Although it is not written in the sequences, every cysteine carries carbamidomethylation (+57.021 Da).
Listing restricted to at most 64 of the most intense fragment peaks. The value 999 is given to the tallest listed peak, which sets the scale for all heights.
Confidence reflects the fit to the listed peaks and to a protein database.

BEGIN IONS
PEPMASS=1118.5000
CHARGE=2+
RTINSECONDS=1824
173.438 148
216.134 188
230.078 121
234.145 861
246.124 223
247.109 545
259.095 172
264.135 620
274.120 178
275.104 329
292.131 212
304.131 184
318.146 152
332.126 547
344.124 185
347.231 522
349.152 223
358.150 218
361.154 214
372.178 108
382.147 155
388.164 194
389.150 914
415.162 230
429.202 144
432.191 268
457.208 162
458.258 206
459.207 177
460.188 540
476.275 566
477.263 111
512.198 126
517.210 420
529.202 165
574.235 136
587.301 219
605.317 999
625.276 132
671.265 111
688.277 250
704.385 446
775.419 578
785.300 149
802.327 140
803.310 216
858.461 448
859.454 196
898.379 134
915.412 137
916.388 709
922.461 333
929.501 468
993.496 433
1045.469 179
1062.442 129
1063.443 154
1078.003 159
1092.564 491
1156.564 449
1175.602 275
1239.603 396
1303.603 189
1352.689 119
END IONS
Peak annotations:
y2-H2O: 216.134
int(DN): 230.078
y2: 234.145
int(EE): 259.095
a2: 264.135
b2-H2O: 274.120
b2-NH3: 275.104
b2: 292.131
b3-NH3: 332.126
int(GGDN): 344.124
y3: 347.231
b3: 349.152
int(EEL): 372.178
int(M(+15.99)YA): 382.147
b4-H2O: 388.164
b4-NH3: 389.150
int(AVEE): 429.202
y4-H2O: 458.258
int(EELS): 459.207
b5-NH3: 460.188
y4: 476.275
b6-NH3: 517.210
y5-H2O: 587.301
y5: 605.317
b8-H2O: 688.277
y6: 704.385
y7: 775.419
y8-CH4SO: 858.461
b10-NH3: 916.388
y8: 922.461
y9-CH4SO: 929.501
y9: 993.496
y20-H2O++: 1045.469
b11-H2O: 1062.442
b11-H2O 13C: 1063.443
y10-CH4SO: 1092.564
y10: 1156.564
y11-CH4SO: 1239.603
y11: 1303.603
y12-CH4SO: 1352.689
Interpretation: QYGGAGGDNLM(+15.99)YAM(+15.99)AVEELSK
Assignment confidence: firm, 99%
Lower-ranked matches: -
Modified residues: oxidation on M11 and oxidation on M14; Elemental formula: C94H146N24O35S2; Monoisotopic mass: 2234.9824 Da; Precursor mass error: +1.4 ppm; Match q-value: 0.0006; Precursor neutral mass: 2234.985 Da

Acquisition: The sample comes from Fusobacterium nucleatum subsp. nucleatum ATCC 23726. Recorded for this sample: strain: ATCC 23726. Protease: trypsin. Mass spectrometer: Orbitrap Fusion. Fragmentation method: HCD.